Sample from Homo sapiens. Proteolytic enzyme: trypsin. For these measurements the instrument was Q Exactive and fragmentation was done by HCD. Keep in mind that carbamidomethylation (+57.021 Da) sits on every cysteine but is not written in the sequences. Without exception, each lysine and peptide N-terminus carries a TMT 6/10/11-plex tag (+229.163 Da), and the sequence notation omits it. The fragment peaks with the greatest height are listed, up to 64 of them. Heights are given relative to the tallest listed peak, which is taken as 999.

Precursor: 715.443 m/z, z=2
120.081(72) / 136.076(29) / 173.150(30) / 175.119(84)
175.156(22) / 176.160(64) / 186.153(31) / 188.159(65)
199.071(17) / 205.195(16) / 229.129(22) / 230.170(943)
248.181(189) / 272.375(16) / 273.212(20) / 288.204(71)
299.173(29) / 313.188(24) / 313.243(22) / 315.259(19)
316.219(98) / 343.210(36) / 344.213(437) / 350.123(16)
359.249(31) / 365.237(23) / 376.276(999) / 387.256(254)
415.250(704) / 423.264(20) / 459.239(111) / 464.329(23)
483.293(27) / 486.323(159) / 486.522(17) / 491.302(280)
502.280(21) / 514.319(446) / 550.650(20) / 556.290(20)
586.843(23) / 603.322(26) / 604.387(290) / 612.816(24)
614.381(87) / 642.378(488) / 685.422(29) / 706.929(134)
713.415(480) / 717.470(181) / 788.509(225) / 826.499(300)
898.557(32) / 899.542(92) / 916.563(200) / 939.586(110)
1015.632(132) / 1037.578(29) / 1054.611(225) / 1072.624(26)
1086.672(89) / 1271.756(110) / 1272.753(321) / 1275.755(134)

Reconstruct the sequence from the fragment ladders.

The precursor appears at m/z 715.443 with charge 2+; its neutral mass is 1428.871 Da.

Stepping through the y ions from the C-terminus, beginning from water plus a proton (19.018):
y1 376.276: +357.258 = K(+229.16)
y2 491.302: +115.026 = D
y3 604.387: +113.085 = L/I
y4 717.470: +113.083 = L/I
y5 788.509: +71.039 = A
y6 916.563: +128.054 = Q
y7 1015.632: +99.069 = V
y8 1086.672: +71.040 = A
Last y -> MH+ (whole peptide): 343.21 = N with the terminal +229.16

With a proton (1.007) as the starting point, the b ladder from the N-terminus reads:
b1 344.213: +343.206 = N with the terminal +229.16
b2 415.250: +71.037 = A
b3 514.319: +99.069 = V
b4 642.378: +128.059 = Q
b5 713.415: +71.037 = A
b6 826.499: +113.084 = L/I
b7 939.586: +113.087 = L/I
b8 1054.611: +115.025 = D
MH+ - H2O - last b ion: 357.26 = K(+229.16)

Match: NAVQALIDK, calculated mass 1428.871 Da. Telling L from I takes more than these masses.

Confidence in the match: 0.99
Peak labels: cleaved tag 230.170, AVQ internal 299.173, QAL internal 313.188, a1 316.219, b1 344.213, y1-17 359.249, y1 376.276, a2 387.256, b2 415.250, a3 486.323, y2 491.302, b3 514.319, y3 604.387, a4 614.381, b4 642.378, a5 685.422, precursor-17^2+ 706.929, b5 713.415, y4 717.470, y5 788.509, b6 826.499, y6-18 898.557, y6-17 899.542, y6 916.563, b7 939.586, y7 1015.632, b8-17 1037.578, b8 1054.611, y8 1086.672